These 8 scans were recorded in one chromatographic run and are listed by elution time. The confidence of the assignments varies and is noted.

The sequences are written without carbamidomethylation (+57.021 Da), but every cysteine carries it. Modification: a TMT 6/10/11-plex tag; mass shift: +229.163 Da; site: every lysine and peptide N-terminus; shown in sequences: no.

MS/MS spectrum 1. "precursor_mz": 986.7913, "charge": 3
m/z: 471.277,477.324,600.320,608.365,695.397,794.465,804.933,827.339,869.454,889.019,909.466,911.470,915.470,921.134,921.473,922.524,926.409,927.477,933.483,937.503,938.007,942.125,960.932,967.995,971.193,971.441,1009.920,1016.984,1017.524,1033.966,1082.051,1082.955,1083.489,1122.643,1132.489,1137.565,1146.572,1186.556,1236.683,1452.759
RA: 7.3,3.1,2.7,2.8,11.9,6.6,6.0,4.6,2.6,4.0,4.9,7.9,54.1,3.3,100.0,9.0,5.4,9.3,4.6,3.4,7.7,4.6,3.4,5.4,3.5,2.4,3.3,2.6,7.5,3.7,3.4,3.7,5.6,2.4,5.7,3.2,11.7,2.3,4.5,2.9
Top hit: AS[+79.9663]TEEVS[+79.9663]QERSENSIQVSMTK (0.55) or AST[+79.9663]EEVS[+79.9663]QERSENSIQVSMTK (0.40)
Too few site-determining ions to place the modification firmly.
Peak assignments (first sequence): b3-H3PO4 (471.277); y2 (477.324); b4-H3PO4 (600.320); y3 (608.365); y4 (695.397); y5 (794.465); y12^2+ (804.933); b5 (827.339); y13^2+ (869.454); y6 (922.524); b6 (926.409); y14^2+ (933.483); y15-H3PO4^2+ (967.995); b15-H2O^2+ (1009.920); y15^2+ (1016.984); y16-H3PO4^2+ (1017.524); b16-H3PO4^2+ (1033.966); y17-H3PO4^2+ (1082.051); b16^2+ (1082.955); y8 (1122.643); b17^2+ (1132.489); y18-H3PO4^2+ (1146.572); y18-H2O^2+ (1186.556); y9 (1236.683); y11 (1452.759)

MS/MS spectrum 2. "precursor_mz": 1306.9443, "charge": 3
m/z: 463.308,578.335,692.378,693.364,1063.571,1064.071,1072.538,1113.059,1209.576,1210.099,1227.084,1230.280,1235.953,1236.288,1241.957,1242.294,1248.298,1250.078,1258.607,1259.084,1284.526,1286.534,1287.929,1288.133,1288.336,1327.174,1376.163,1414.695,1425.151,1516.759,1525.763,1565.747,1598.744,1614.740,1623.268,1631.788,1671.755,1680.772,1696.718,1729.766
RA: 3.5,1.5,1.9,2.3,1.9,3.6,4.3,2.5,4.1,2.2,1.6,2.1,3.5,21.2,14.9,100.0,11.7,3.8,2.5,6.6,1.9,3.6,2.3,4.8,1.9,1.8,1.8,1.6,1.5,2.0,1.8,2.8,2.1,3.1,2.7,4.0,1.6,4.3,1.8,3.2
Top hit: IENEELNNVES[+79.9663]DKYKS[+79.9663]ENEDNDSK (0.60)
Peak assignments: y2 (463.308); y3 (578.335); y4 (692.378); y12-H3PO4^2+ (1063.571); y12-H3PO4^2+ isotope (1064.071)

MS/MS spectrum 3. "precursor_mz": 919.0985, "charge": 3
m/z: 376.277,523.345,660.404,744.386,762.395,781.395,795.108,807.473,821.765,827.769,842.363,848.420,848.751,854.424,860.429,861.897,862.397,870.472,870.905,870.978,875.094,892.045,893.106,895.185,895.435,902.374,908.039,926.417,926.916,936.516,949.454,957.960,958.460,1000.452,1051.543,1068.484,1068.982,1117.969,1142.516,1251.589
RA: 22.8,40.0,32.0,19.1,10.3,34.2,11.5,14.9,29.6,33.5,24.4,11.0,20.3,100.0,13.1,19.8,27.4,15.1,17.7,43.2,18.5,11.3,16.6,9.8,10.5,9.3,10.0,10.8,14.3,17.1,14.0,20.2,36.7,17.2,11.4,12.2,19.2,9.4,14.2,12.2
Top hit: SRS[+79.9663]SNNIYTNEEDEFHFK (0.25) or SRSSNNIYT[+79.9663]NEEDEFHFK (0.20) or SRSS[+79.9663]NNIYTNEEDEFHFK (0.20) or SRSSNNIY[+79.9663]TNEEDEFHFK (0.10)
Too few site-determining ions to place the modification firmly.
Peak assignments (first sequence): y1 (376.277); y2 (523.345); y3 (660.404); y4 (807.473); y5 (936.516); y13-NH3^2+ (949.454); y13^2+ (957.960); y13^2+ isotope (958.460); y6 (1051.543)

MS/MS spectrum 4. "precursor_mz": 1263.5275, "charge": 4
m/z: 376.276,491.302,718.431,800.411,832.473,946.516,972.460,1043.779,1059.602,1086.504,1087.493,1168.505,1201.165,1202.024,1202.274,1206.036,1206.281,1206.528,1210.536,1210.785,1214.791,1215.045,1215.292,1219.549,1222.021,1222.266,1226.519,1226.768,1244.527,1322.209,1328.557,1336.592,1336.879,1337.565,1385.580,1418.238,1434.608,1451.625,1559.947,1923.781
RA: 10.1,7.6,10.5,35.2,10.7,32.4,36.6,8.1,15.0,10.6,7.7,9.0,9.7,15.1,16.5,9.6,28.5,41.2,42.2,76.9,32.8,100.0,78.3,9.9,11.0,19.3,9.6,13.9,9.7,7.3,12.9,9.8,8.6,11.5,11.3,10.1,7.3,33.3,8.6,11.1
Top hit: LNNNDGDNSYDNENDMINNDYNERHS[+79.9663]GNNS[+79.9663]YINNNLDK (0.75) or LNNNDGDNSYDNENDMINNDYNERHS[+79.9663]GNNSY[+79.9663]INNNLDK (0.05)
Too few site-determining ions to place the modification firmly.
Peak assignments (first sequence): y1 (376.276); y2 (491.302); y4 (718.431); b5 (800.411); y5 (832.473); y6 (946.516); b7 (972.460); y7 (1059.602); b8 (1086.504); y19^2+ (1328.557); b10 (1336.592); y20^2+ (1385.580); b11-NH3 (1434.608); b11 (1451.625); b15 (1923.781)

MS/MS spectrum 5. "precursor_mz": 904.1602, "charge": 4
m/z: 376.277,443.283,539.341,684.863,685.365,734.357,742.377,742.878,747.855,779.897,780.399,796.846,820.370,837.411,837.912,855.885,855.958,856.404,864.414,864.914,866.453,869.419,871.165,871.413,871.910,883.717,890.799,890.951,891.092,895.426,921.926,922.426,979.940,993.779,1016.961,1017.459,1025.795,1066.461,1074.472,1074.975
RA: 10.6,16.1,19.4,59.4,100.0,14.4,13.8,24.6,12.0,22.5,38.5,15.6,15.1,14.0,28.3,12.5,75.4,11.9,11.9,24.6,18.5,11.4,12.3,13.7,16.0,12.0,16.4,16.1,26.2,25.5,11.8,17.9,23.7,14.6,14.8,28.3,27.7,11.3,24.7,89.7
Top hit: NVPLYNERNNDDDEDDGISS[+79.9663]TMRDYK (0.35) or NVPLYNERNNDDDEDDGIS[+79.9663]STMRDYK (0.35) or NVPLYNERNNDDDEDDGISST[+79.9663]MRDYK (0.15)
Too few site-determining ions to place the modification firmly.
Peak assignments (first sequence): y1 (376.277); b2 (443.283); y2 (539.341); y10-H3PO4^2+ (684.863); y11-H3PO4^2+ (742.377); y11-H3PO4^2+ isotope (742.878); b11^2+ (779.897); b11^2+ isotope (780.399); b12^2+ (837.411); y13-H3PO4^2+ (864.414); y13-H3PO4^2+ isotope (864.914); y14-H3PO4^2+ (921.926); y14-H3PO4^2+ isotope (922.426); b15^2+ (1016.961); b15^2+ isotope (1017.459); b16^2+ (1074.472)

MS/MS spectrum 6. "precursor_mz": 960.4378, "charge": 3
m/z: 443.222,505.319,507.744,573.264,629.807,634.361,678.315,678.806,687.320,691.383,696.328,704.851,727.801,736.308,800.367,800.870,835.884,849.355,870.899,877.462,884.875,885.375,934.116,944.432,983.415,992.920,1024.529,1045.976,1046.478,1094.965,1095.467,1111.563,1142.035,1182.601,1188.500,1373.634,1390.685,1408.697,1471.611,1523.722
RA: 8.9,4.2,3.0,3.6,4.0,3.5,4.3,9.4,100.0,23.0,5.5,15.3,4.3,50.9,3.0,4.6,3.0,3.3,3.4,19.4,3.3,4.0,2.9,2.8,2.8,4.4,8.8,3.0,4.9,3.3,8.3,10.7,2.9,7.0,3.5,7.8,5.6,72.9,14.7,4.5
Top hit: S[+79.9663]NSRNDEMLDPEASFWGEEK (0.65) or SNS[+79.9663]RNDEMLDPEASFWGEEK (0.35)
Too few site-determining ions to place the modification firmly.
Peak assignments (first sequence): b6-H3PO4^2+ (443.222); y2 (505.319); b7-H3PO4^2+ (507.744); b8-H3PO4^2+ (573.264); b9-H3PO4^2+ (629.807); y3 (634.361); b10-H3PO4^2+ (687.320); y4 (691.383); y10^2+ (704.851); b10-NH3^2+ (727.801); b10^2+ (736.308); b12-H3PO4^2+ (800.367); b12-H3PO4^2+ isotope (800.870); b13-H3PO4^2+ (835.884); b12^2+ (849.355); y5 (877.462); b13^2+ (884.875); b13^2+ isotope (885.375); b6 (983.415); b15-H2O^2+ (992.920); y6 (1024.529); b16-H3PO4^2+ (1045.976); b16-H3PO4^2+ isotope (1046.478); b16^2+ (1094.965); b16^2+ isotope (1095.467); y7 (1111.563); y8 (1182.601); b10-H3PO4 (1373.634); y10-H2O (1390.685); y10 (1408.697); b10 (1471.611); y11 (1523.722)

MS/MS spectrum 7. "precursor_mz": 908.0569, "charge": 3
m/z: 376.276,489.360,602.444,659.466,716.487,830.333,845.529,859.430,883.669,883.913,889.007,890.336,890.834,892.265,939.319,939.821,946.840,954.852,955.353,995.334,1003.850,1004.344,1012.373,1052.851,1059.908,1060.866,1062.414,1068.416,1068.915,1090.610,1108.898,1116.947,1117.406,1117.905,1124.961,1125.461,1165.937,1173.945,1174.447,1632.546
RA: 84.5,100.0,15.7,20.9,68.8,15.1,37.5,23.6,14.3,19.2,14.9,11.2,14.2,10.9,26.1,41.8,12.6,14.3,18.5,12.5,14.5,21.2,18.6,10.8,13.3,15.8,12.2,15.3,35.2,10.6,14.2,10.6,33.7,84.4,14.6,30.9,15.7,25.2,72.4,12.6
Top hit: S[+79.9663]STNMS[+79.9663]YDDNQNMEGGLLK (0.40) or SS[+79.9663]TNMS[+79.9663]YDDNQNMEGGLLK (0.30) or SST[+79.9663]NMS[+79.9663]YDDNQNMEGGLLK (0.15)
Too few site-determining ions to place the modification firmly.
Peak assignments (first sequence): y1 (376.276); y2 (489.360); y3 (602.444); y4 (659.466); y5 (716.487); b5 (830.333); y6 (845.529); b7-H3PO4 (1062.414); y8 (1090.610); b11 (1632.546)

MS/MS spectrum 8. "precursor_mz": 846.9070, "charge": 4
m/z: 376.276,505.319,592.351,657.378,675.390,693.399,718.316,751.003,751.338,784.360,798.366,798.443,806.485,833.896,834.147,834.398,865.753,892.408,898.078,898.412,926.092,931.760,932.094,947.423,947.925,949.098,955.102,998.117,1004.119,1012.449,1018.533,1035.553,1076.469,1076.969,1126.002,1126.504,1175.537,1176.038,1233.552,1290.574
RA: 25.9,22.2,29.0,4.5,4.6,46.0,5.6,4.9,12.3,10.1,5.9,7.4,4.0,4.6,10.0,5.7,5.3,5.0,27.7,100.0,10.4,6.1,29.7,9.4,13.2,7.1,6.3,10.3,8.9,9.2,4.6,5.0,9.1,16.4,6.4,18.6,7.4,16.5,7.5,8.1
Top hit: KNSNTVDS[+79.9663]S[+79.9663]ENVEEVVDNLTSEK (0.25) or KNS[+79.9663]NTVDS[+79.9663]SENVEEVVDNLTSEK (0.15) or KNS[+79.9663]NTVDSS[+79.9663]ENVEEVVDNLTSEK (0.15) or KNSNT[+79.9663]VDS[+79.9663]SENVEEVVDNLTSEK (0.10)
Too few site-determining ions to place the modification firmly.
Peak assignments (first sequence): y1 (376.276); y2 (505.319); y3 (592.351); y4-H2O (675.390); y4 (693.399); y5 (806.485); b12^2+ (947.423); b12^2+ isotope (947.925); y7-NH3 (1018.533); y7 (1035.553); b14^2+ (1076.469); b14^2+ isotope (1076.969); b15^2+ (1126.002); b16^2+ (1175.537); b16^2+ isotope (1176.038)

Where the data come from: Sampled organism(s): Plasmodium falciparum 3D7. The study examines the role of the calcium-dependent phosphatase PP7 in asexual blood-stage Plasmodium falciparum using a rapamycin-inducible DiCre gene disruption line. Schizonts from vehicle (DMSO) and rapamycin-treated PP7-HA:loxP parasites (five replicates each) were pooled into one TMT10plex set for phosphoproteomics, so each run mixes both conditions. Sample conditions: strain: 3D7 DiCre PP7-HA:loxP; material: schizonts (saponin-lysed parasite pellet); medium: RPMI 1640 with Albumax II in human erythrocytes; extract: SMOAC phosphopeptide enrichment, basic reversed-phase fractionation; tmt channels: vehicle (DMSO) vs rapamycin-induced PP7 disruption, 5 each; fraction: fraction 4. The protein sample was treated with trypsin for digestion. Fragmentation by CID; spectra measured on Orbitrap Eclipse.